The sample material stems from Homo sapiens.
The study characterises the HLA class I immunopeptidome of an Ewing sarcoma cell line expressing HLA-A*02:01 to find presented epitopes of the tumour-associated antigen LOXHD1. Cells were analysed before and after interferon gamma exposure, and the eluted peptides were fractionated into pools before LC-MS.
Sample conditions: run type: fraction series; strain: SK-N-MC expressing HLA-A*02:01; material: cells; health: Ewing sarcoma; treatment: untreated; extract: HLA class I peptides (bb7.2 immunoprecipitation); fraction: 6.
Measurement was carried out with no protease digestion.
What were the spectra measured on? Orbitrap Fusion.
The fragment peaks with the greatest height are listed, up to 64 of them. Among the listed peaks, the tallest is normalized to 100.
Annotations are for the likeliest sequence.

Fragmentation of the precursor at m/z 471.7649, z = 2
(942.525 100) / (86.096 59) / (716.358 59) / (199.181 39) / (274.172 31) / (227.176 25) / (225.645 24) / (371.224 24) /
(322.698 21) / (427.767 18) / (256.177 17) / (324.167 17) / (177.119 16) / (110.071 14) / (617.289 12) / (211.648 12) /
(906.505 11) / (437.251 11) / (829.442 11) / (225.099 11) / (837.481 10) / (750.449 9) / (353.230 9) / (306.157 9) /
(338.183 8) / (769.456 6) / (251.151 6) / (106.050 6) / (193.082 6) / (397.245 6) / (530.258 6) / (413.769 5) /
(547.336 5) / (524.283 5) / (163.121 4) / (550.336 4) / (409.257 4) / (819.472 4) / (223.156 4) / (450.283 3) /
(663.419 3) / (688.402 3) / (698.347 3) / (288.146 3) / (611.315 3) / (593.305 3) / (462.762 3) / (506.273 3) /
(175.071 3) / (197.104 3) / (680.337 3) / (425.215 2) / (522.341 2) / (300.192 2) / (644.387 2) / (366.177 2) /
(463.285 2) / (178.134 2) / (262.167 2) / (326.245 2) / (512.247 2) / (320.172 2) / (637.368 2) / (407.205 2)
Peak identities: {"y1": 106.050, "y2": 193.082, "y5": 530.258, "y6": 617.289, "y7": 716.358, "y8": 829.442, "b2": 227.176, "b3": 326.245, "b5": 550.336, "b6": 663.419, "b7": 750.449, "b8": 837.481, "y2-H2O": 175.071, "y5-H2O": 512.247, "y7-H2O": 698.347, "b8-H2O": 819.472, "a2": 199.181, "a5": 522.341, "precursor-H2O 2+": 462.762, "precursor": 942.525, "internal-VSH-H2O": 306.157, "internal-SHL-H2O": 320.172, "internal-VSH": 324.167, "internal-SHL": 338.183, "internal-SHLS": 425.215, "internal-LVSH": 437.251, "L/I immonium": 86.096, "H immonium": 110.071}
Top candidate: LLVSHLSSS
Certainty: 0.90
Monoisotopic mass: 941.5182 Da
Share of listed intensity explained: 61%
Protein match: Semaphorin-5B (SEMA5B, Q9P283)
Species: Homo sapiens
Observed mass: 941.515 Da
Looks chimeric with: RVPPPPPIA/2 at m/z 472.29, with b2 256.177, y3 300.192, b3 353.230, y4 397.245, b4 450.283, b5 547.336, b6 644.387, y7 688.402